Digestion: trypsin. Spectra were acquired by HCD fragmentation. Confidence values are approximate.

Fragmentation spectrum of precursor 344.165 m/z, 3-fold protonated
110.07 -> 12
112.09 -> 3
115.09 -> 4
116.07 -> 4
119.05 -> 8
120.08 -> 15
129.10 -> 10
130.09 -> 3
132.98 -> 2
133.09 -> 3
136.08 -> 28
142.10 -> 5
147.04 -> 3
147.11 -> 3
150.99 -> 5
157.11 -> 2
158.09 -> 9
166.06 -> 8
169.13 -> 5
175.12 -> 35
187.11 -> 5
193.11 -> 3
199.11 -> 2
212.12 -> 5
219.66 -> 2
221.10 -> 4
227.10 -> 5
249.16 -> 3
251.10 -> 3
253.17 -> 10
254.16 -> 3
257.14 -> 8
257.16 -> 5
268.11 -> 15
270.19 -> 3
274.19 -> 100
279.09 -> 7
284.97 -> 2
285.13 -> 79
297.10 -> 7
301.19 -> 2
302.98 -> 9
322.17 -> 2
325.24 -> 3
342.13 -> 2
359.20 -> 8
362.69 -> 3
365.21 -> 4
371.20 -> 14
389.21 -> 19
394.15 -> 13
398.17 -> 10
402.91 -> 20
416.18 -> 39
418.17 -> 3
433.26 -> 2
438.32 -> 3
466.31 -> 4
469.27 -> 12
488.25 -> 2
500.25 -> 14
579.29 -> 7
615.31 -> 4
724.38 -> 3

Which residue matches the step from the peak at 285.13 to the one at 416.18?
The observed gap, 131.05, agrees with the residue mass of methionine (M), 131.04.

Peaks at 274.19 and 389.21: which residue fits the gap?
A residue mass of 115.03, that of aspartate (D), matches the observed gap of 115.02.

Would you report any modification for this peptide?
No, none to report.

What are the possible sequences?
FHMPEDVR (confidence 99%)

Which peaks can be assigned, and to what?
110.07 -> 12 [Imm-H]
112.09 -> 3 [Imm-R-NH3]
115.09 -> 4 [?]
116.07 -> 4 [?]
119.05 -> 8 [?]
120.08 -> 15 [Imm-F]
129.10 -> 10 [?]
130.09 -> 3 [?]
132.98 -> 2 [?]
133.09 -> 3 [?]
136.08 -> 28 [?]
142.10 -> 5 [?]
147.04 -> 3 [?]
147.11 -> 3 [?]
150.99 -> 5 [?]
157.11 -> 2 [y1-H2O]
158.09 -> 9 [y1-NH3]
166.06 -> 8 [?]
169.13 -> 5 [?]
175.12 -> 35 [y1]
187.11 -> 5 [?]
193.11 -> 3 [?]
199.11 -> 2 [internal PE-CO]
212.12 -> 5 [?]
219.66 -> 2 [?]
221.10 -> 4 [?]
227.10 -> 5 [internal PE]
249.16 -> 3 [?]
251.10 -> 3 [?]
253.17 -> 10 [?]
254.16 -> 3 [?]
257.14 -> 8 [a2]
257.16 -> 5 [y2-NH3]
268.11 -> 15 [?]
270.19 -> 3 [?]
274.19 -> 100 [y2]
279.09 -> 7 [?]
284.97 -> 2 [?]
285.13 -> 79 [b2]
297.10 -> 7 [?]
301.19 -> 2 [?]
302.98 -> 9 [?]
322.17 -> 2 [?]
325.24 -> 3 [?]
342.13 -> 2 [internal PED]
359.20 -> 8 [?]
362.69 -> 3 [?]
365.21 -> 4 [?]
371.20 -> 14 [y3-H2O]
389.21 -> 19 [y3]
394.15 -> 13 [?]
398.17 -> 10 [b3-H2O]
402.91 -> 20 [?]
416.18 -> 39 [b3]
418.17 -> 3 [?]
433.26 -> 2 [?]
438.32 -> 3 [?]
466.31 -> 4 [?]
469.27 -> 12 [?]
488.25 -> 2 [?]
500.25 -> 14 [y4-H2O]
579.29 -> 7 [?]
615.31 -> 4 [y5]
724.38 -> 3 [?]

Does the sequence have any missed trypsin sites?
Zero missed sites.

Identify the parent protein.
Carbohydrate sulfotransferase 9 (CHST9, Q7L1S5), residues 84 to 91.